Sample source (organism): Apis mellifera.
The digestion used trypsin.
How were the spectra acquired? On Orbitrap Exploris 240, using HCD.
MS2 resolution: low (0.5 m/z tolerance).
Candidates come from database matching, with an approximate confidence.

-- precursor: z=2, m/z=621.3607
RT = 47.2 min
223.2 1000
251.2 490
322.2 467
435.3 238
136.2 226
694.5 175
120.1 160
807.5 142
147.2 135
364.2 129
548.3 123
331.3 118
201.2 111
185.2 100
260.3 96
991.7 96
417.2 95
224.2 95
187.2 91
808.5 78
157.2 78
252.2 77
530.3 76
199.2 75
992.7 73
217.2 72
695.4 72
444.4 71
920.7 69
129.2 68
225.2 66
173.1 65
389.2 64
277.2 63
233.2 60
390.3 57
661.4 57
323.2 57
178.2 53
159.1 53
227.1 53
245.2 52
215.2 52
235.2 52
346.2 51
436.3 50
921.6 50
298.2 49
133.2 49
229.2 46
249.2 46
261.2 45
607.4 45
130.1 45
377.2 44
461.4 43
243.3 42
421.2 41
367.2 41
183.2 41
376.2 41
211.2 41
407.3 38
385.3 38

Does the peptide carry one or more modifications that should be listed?
None to report.

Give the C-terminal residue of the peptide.
Lysine [K].

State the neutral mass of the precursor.
Computed: 1240.707 Da. Method: (m/z − 1.00728) × 2.

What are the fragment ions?
129.2 y1-H2O
136.2 immonium Y
147.2 y1
223.2 a2
233.2 b2-H2O
243.3 y2-NH3
251.2 b2
260.3 y2
322.2 b3
331.3 y3
407.3 a4
417.2 b4-H2O
435.3 b4
436.3 b4 isotope
444.4 y4
530.3 b5-H2O
548.3 b5
694.5 y6
695.4 y6 isotope
807.5 y7
808.5 y7 isotope
920.7 y8
921.6 y8 isotope
991.7 y9
992.7 y9 isotope

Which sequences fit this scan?
SYALISYLAIK - firm, 99%

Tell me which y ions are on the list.
y1, y2, y3, y4, y6, y7, y8 and y9.

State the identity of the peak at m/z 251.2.
That peak, m/z 251.2, is b2: the first 2 residues (SY), charge 1+.